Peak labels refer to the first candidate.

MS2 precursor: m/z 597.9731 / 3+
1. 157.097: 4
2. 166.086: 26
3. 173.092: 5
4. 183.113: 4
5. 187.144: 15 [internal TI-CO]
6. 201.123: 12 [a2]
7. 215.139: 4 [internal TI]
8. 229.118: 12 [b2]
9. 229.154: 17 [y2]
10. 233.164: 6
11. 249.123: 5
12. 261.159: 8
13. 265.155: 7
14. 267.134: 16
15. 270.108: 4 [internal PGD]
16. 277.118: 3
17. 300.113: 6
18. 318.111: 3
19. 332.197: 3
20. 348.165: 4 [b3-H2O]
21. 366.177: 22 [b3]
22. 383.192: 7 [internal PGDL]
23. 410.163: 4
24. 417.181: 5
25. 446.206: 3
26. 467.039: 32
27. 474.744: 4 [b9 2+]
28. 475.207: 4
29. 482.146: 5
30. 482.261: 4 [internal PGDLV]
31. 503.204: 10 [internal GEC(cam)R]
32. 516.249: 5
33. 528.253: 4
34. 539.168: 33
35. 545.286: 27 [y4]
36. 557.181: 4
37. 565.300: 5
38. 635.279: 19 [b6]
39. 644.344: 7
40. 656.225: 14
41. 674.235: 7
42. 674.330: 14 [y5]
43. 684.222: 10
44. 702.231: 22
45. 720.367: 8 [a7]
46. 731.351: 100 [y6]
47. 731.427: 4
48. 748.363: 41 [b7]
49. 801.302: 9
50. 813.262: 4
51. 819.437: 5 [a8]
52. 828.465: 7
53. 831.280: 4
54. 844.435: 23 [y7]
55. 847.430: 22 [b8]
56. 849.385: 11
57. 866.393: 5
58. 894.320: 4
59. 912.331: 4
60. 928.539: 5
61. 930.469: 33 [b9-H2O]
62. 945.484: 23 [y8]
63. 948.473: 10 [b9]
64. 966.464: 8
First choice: DIHPGDLVTIGEC(cam)RPL (prob. 99%)
Molecular formula: C77H126N22O25S
Calculated monoisotopic mass: 1790.8985 Da
Mass error: -0.6 ppm
Intensity explained: 57%
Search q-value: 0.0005
Species: Caenorhabditis elegans
Observed mass: 1790.897 Da
Specificity: one end was not made by the enzyme

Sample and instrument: This sample is of Caenorhabditis elegans origin. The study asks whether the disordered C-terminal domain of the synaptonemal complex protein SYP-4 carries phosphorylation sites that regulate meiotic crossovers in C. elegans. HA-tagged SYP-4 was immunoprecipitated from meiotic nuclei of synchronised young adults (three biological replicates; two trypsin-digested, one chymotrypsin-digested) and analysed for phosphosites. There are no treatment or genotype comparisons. Experimental condition: strain: syp-4::ha(ie29); gfp::cosa-1(meIs8); genotype: HA-tagged SYP-4, GFP-tagged COSA-1; material: meiotic nuclei from germline; time: young adult (48 hours after L1); medium: peptone-enriched nematode growth medium with E. coli OP50; treatment: bait: anti-HA antibody (SYP-4::HA); extract: anti-HA immunoprecipitation, in-gel digestion. Proteins were cut into peptides with chymotrypsin.